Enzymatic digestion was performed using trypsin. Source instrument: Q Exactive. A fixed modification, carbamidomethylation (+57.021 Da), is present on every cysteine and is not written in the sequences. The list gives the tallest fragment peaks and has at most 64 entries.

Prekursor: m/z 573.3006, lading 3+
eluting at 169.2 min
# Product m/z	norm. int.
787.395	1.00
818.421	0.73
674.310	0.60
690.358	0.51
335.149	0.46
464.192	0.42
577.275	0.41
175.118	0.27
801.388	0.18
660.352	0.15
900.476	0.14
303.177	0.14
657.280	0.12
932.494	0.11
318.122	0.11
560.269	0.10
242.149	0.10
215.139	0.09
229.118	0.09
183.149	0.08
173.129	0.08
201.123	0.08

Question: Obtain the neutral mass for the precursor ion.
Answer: Subtract 1.00728 from the m/z and multiply the result by 3: 1716.880 Da.

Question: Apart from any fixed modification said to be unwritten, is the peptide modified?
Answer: No, nothing to report.

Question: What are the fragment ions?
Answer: y1 (175.12) | y2 (335.15) | y3 (464.19) | y4 (577.28) | y5 (690.36) | y6 (818.42) | b6 (560.27) | b7 (674.31) | b8 (787.40) | b9 (900.48) | y2-NH3 (318.12) | y6-NH3 (801.39) | b7-NH3 (657.28) | int LQ (242.15)

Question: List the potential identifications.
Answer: {"KGSTGENLLQLLECR": 0.99}

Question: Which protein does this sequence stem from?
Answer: Small ribosomal subunit protein uS4 (rpsD, O52759), residues 83 to 97.

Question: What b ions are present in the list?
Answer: b6, b7, b8 and b9.